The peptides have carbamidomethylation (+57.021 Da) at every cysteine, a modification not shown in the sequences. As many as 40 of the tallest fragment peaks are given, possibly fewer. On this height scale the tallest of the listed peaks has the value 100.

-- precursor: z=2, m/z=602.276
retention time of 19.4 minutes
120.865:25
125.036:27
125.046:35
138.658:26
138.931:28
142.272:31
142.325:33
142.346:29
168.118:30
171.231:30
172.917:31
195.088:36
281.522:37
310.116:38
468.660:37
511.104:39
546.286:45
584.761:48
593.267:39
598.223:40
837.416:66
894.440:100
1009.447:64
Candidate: GHDGPGHGGGGHR[Label:13C(6)] (prob. 0.85)
Chemical formula: C41[13C]6H68N22O16
Bond coverage: 4 of 12
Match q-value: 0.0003
Protein's organism: Homo sapiens
Residues the ladder does not order: G1-H2, P5-H7, G8-R13
Labelled peaks: b2 at 195.088 | b3 at 310.116 | y6 at 546.286 | prec-H2O^2 at 593.267 | y9 at 837.416 | y10 at 894.440

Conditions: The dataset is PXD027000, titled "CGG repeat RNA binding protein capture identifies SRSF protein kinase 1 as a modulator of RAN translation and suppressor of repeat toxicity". Organism: Homo sapiens. Triplex SILAC HEK293T, PP7-tagged RNA baits captured with PCP-3xFLAG on M2 FLAG beads; on-bead DTT reduction and trypsin digestion; 50 cm PepMap C18 nano-LC, 180 min gradient; Orbitrap Fusion. Sample conditions: strain: HEK293T; material: cells; extract: FLAG pull-down of PP7-tagged RNA. Digested with trypsin. Recorded with HCD fragmentation (instrument: Orbitrap Fusion).